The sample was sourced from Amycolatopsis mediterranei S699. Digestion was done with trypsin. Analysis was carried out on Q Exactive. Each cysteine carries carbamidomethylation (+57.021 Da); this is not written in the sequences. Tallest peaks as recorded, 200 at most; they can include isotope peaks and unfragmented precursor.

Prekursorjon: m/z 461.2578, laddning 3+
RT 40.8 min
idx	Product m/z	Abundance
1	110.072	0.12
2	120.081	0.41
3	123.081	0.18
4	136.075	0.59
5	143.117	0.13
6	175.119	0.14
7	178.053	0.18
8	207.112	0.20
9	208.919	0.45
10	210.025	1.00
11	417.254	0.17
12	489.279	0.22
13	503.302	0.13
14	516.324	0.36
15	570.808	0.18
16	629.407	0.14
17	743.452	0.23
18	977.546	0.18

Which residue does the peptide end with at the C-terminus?
Arginine, i.e. R.

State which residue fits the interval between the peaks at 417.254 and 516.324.
Observed difference: 99.070. Matching residue: valine (V). Residue mass: 99.068.

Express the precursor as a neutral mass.
1380.752 Da, the result of (m/z minus 1.00728) times 3.

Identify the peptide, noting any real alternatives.
AGLYSFNLVNKR 0.99

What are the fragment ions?
immonium F (120.08) | immonium Y (136.08) | y1+ (175.12) | y3+ (417.25) | y8++ (489.28) | y4+ (516.32) | y9++ (570.81) | y5+ (629.41) | y6+ (743.45) | y8+ (977.55)

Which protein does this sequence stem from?
3-hydroxyacyl-CoA dehydrogenase (RAM_13365, A0A9R0NV08), residues 304 to 315.